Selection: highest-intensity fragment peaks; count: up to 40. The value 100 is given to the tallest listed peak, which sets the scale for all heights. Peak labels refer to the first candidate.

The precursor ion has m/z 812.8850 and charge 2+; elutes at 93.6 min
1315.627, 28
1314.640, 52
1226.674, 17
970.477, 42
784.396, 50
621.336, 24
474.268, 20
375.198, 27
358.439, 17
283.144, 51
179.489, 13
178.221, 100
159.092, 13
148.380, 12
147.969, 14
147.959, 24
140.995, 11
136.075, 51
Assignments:
- y3 +NNK, 375.198
- y4 +V, 474.268
- y5 +F, 621.336
- y6 +Y, 784.396
- y7 +W, 970.477
- y11, 1314.640
- a2, 283.144
- Imm-Y, 136.075
- Imm-W, 159.092
ID: YFGGMVWYFVNNK (99%)
Mods: none | Formula: C80H105N17O18S | Precursor error: +0.6 ppm | Matched intensity: 59% | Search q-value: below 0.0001 | Precursor neutral mass: 1623.755 Da | Order taken from the database: Y1-F2, G3-V6, N11-K13

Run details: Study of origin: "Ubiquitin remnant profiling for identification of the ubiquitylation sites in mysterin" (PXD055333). Origin (species): Homo sapiens. Experimental condition: strain: HEK293T; material: cells; genotype: mysterin ATPase mutant (K2426A/K2775A) overexpression; extract: K-ε-GG ubiquitin remnant peptide enrichment. Protease used: trypsin. Mass spectrometer Orbitrap Fusion Lumos, fragmentation HCD.